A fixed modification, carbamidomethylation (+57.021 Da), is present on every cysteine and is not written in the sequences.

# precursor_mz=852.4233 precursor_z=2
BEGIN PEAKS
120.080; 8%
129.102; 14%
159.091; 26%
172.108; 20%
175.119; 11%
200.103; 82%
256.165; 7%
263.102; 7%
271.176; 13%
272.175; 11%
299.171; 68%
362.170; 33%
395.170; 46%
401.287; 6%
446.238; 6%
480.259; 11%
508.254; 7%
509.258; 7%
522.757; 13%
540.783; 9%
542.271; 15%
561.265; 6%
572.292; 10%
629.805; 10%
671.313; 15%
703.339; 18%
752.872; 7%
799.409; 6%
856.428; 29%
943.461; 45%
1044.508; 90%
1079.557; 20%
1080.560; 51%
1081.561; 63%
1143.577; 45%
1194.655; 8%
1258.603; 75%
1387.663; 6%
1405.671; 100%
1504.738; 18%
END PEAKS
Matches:
  [Carbamyl]-GVVFDVTSGKEFYGR (0.99)
Formula: C77H114N20O24
Theoretical neutral mass: 1702.8315 Da
Explained intensity: 72%
Backbone bonds with an ion: 11 of 14
Organism: Homo sapiens
Assigned peaks:
120.08	imm. F
172.11	a2
175.12	y1
200.10	b2
263.10	int(FD)
271.18	a3
299.17	b3
362.17	int(VFD)
446.24	b4
522.76	y9^2
542.27	y4
561.27	b5
572.29	y10^2
629.81	y11^2
671.31	y5
703.34	y12^2
752.87	y13^2
799.41	y6
856.43	y7
943.46	y8
1044.51	y9
1143.58	y10
1258.60	y11
1387.66	y12-H2O
1405.67	y12
1504.74	y13

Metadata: The biological material was derived from Homo sapiens. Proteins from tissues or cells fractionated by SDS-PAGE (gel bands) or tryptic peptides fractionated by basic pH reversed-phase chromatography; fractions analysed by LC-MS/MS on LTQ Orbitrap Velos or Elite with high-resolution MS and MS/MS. Recorded for this sample: clinical group: histologically normal; time: fetal; material: testis; extract: basic reversed-phase peptide fractionation; method: basic reversed-phase fractionation, LTQ Orbitrap Elite; fraction: 11. Digested with trypsin. Fragmentation | HCD.